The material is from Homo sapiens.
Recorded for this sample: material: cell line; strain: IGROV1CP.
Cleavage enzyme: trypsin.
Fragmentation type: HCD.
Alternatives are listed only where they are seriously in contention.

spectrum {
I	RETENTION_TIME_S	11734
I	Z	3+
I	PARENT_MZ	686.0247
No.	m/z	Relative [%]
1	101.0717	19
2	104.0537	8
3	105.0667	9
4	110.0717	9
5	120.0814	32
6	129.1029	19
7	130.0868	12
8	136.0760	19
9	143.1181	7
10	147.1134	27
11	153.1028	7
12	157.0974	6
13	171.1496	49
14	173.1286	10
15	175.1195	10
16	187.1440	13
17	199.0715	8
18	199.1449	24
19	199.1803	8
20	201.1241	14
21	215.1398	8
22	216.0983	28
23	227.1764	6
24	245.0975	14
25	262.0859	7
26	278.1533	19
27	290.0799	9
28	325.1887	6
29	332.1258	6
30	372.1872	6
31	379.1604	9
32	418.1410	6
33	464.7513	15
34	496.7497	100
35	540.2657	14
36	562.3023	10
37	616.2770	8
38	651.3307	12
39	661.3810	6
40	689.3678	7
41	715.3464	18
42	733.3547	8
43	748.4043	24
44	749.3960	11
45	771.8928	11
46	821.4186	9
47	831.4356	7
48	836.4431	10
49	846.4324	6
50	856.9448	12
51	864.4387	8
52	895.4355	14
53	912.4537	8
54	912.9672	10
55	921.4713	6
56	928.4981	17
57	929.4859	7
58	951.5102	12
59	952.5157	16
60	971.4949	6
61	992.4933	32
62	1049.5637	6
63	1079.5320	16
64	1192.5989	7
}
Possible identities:
  ITQAVLGAHDGGVFGLC(+57.02)ALR picked at isotope +1 - low
  ITQ(+0.98)AVLGAHDGGVFGLC(+57.02)ALR - very low
Taxon: Homo sapiens
Measured neutral mass: 2055.052 Da (M+1 peak)
Fragment matches, assuming the first: 101.0717 imm. Q, 110.0717 imm. H, 120.0814 imm. F, 175.1195 y1, 187.1440 a2, 215.1398 b2, 325.1887 b3-18, 651.3307 y12^2+, 689.3678 y6, 715.3464 y14^2+, 771.8928 y15^2+, 821.4186 y16^2+, 836.4431 y7, 856.9448 y17^2+, 912.4537 y18-17^2+, 971.4949 y19^2+, 1049.5637 y10
Probably co-isolated: VVSQYSSLLSPM(+15.99)SVNAVMK, 3+, precursor 686.02. Ions: 147.1134 y1, 199.1449 b2, 278.1533 y2, 562.3023 y5, 748.4043 y7, 864.4387 b8, 895.4355 y8, 992.4933 y9, 1192.5989 y11